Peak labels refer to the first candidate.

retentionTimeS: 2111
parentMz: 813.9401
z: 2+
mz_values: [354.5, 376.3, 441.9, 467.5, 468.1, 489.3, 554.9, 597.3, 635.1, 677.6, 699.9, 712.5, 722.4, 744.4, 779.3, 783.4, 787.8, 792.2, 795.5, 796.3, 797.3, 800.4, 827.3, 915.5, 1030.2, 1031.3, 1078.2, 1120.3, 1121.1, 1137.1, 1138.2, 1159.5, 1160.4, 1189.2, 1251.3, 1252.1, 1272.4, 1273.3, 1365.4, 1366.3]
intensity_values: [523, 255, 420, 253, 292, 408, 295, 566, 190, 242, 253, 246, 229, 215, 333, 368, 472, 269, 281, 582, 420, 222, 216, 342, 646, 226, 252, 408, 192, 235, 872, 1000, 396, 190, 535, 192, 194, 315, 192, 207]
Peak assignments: {"y3": 376.3, "y4": 489.3, "y7": 800.4, "y8": 915.5, "y9": 1030.2, "y10": 1159.5, "y11": 1272.4, "b5": 468.1, "b6": 597.3, "b7": 712.5, "b8": 827.3, "b13": 1365.4, "y9 isotope": 1031.3, "y10 isotope": 1160.4}
Candidates, best first:
#1 AIVALEDDPTILNSR [very strong, 99%]
Modified residues: none; Theoretical neutral mass: 1625.8625 Da; Backbone bonds with an ion: 8 of 14; Source protein: YD repeat protein (Amuc_0036, B2UL94); Species: Akkermansia muciniphila; Order not shown by the fragments: A1-A4, P9-I11, S14-R15

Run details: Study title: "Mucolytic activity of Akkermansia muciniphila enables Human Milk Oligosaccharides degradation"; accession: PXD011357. Material from Akkermansia muciniphila ATCC BAA-835 was analysed. The study asks whether Akkermansia muciniphila can grow on human milk and degrade human milk oligosaccharides using its mucin-degrading enzymes. Label-free proteomics compared cells grown in basal medium with purified mucin (15 h) against cells grown with 10% human milk (48 h), with 4 biological replicates each and each gel lane cut into three slices. Conditions of this sample: strain: Muc T (ATCC BAA-835); material: cells; genotype: wild type; medium: basal medium with 0.5% purified mucin; time: 15 h. For digestion, trypsin was used. MS instrument: LTQ Orbitrap | fragmentation: CID. The fragment scans are low resolution (about ±0.5 m/z).